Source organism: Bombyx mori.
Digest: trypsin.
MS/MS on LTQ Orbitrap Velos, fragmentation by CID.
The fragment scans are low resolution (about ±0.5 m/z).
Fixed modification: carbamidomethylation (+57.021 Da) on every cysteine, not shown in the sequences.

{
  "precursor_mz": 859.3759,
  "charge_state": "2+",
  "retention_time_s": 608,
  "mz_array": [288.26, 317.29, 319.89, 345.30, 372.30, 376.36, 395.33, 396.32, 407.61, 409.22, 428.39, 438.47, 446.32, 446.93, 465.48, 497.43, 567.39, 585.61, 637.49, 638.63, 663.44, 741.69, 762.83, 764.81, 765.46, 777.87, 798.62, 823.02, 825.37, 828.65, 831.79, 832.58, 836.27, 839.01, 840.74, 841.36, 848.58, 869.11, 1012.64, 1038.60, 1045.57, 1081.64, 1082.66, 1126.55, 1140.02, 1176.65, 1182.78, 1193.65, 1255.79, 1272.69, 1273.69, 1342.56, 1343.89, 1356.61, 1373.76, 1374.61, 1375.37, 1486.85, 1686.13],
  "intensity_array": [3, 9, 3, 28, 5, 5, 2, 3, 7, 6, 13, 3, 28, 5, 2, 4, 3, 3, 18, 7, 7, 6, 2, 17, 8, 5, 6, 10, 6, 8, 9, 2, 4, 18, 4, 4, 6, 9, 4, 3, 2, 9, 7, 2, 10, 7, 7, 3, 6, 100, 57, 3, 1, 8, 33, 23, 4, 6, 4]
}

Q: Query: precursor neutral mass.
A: Mass (neutral) 1716.737 Da, computed as (m/z − 1.00728) × 2.

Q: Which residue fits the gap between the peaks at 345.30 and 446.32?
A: The step is 101.02; threonine (T) has residue mass 101.05 and matches it.

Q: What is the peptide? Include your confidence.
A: CAITPYCSQTCQTK
Confidence in the match: very high, 99%

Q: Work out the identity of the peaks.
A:
317.29	a3
345.30	b3
376.36	y3
428.39	b4-18
446.32	b4
637.49	y5
638.63	y5 isotope
765.46	y6
848.58	b7-18
1012.64	y8
1081.64	b9
1082.66	b9 isotope
1182.78	b10
1255.79	y10-17
1272.69	y10
1273.69	y10 isotope
1342.56	b11
1356.61	y11-17
1373.76	y11
1374.61	y11 isotope
1486.85	y12

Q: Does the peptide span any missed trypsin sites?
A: No missed sites.

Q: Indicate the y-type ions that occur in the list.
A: y3, y5, y6, y8, y10, y11 and y12.

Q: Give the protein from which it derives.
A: Tudor domain-containing protein 1 (A0A8R2HQV4), residues 289 to 302; number of other genes with the same peptide: 2.

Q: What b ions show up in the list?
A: b3, b4, b9, b10 and b11.